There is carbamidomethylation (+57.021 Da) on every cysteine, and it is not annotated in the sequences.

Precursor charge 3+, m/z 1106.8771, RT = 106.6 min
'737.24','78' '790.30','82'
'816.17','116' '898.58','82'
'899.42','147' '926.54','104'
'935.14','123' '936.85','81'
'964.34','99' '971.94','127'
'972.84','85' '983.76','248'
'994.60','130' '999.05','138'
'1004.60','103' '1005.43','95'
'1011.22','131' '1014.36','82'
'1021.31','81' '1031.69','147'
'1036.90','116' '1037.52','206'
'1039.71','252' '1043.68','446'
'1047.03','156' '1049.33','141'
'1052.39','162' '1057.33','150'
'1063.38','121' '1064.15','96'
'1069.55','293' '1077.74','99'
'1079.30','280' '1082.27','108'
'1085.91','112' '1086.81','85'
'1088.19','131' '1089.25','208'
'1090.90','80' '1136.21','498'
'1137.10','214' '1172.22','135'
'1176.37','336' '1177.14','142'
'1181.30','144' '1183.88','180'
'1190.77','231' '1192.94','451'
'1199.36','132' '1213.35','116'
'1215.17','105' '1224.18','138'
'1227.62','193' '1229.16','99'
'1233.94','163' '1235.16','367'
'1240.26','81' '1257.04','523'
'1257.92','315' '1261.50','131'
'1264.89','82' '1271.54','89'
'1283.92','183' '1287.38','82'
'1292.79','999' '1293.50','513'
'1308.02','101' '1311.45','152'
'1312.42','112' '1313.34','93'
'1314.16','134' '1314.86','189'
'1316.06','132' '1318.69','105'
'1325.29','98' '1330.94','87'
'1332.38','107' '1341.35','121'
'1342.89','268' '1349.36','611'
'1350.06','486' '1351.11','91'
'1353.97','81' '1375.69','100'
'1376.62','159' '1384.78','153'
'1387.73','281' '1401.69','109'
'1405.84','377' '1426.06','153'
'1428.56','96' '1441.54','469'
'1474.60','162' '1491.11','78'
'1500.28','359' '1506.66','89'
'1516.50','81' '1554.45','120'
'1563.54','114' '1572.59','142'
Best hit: TAFDDAIAELDTLNEDSYKDSTLIM[Oxidation]Q[Deamidated]LLR [leaning]; TAFDDAIAELDTLNEDSYKDSTLIM[Oxidation]QLLR with an M+1 precursor [doubtful]
Measured neutral mass: 3317.609 Da
Assigned peaks (top candidate): [(971.94, "y_16++"), (1004.60, "y_8"), (1079.30, "y_18++"), (1192.94, "y_20++"), (1293.50, "y_22++"), (1350.06, "y_23++"), (1376.62, "b_13"), (1491.11, "y_26-H2O++"), (1500.28, "y_26++"), (1516.50, "b_27++")]

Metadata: Enzymatic digestion was performed using trypsin. Fragmentation type: CID. Fragment m/z values are accurate only to about 0.5.